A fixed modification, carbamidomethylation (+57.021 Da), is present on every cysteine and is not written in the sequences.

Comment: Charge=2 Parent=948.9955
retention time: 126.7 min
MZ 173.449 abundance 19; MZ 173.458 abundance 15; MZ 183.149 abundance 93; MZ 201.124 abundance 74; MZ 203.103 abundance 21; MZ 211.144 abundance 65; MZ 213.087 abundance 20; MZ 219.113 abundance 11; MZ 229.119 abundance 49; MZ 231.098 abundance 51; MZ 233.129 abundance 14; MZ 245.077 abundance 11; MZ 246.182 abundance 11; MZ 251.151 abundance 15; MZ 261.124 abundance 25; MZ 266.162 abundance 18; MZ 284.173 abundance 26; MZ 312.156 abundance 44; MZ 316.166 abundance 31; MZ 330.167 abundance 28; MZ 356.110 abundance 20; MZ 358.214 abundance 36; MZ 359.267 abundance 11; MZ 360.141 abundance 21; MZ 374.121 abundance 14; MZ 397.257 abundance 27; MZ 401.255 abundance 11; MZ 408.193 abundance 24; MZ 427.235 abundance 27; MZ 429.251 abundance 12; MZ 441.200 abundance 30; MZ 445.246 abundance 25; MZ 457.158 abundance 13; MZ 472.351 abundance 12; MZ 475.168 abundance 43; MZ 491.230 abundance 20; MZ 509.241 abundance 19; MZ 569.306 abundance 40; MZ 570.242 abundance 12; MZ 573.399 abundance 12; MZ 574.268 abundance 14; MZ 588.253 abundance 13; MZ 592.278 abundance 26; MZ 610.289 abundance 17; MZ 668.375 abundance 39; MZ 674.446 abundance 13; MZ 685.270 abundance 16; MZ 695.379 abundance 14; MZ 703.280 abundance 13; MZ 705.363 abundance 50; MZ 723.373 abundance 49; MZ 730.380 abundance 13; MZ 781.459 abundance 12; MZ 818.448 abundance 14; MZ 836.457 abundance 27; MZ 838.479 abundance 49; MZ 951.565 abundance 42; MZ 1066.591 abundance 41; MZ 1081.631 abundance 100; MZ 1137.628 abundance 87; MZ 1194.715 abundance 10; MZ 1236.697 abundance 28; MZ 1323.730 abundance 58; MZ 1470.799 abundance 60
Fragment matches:
m/z 246.18: y2
m/z 359.27: y3
m/z 472.35: y4
m/z 573.40: y5
m/z 674.45: y6
m/z 1081.63: y9
m/z 1194.72: y10
m/z 229.12: b2
m/z 330.17: b3
m/z 588.25: b5
m/z 703.28: b6
m/z 312.16: b3-H2O
m/z 441.20: b4-H2O
m/z 570.24: b5-H2O
m/z 685.27: b6-H2O
m/z 201.12: a2
m/z 356.11: internal EED-H2O
m/z 360.14: internal TEE
m/z 374.12: internal EED
m/z 408.19: internal PYF
m/z 475.17: internal TEED
m/z 509.24: internal PYFT
m/z 610.29: internal PYFTT
m/z 723.37: internal PYFTTL
Assignment: DLTEEDIPYFTTLIVK, probability 0.99
Modifications: none; Chemical formula: C88H137N17O29; Monoisotopic mass: 1895.9768 Da; Error: -0.2 ppm; Intensity explained: 35%; Cleavages seen: 10 of 15; From protein: Cobalt-precorrin-2 C(20)-methyltransferase (cobI, D5RA02); Organism: Fusobacterium nucleatum; Precursor neutral mass: 1895.976 Da; Residues the ladder does not order: D1-L2, P8-F10, V15-K16

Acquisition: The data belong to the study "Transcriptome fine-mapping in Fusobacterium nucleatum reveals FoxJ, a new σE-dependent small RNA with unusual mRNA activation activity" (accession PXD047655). This sample is of Fusobacterium nucleatum subsp. nucleatum ATCC 23726 origin. Sample conditions: strain: ATCC 23726; material: cells; genome: NZ_CP028109.1. The proteins had been digested by trypsin. The instrument in this experiment was Orbitrap Fusion; ions were fragmented by HCD.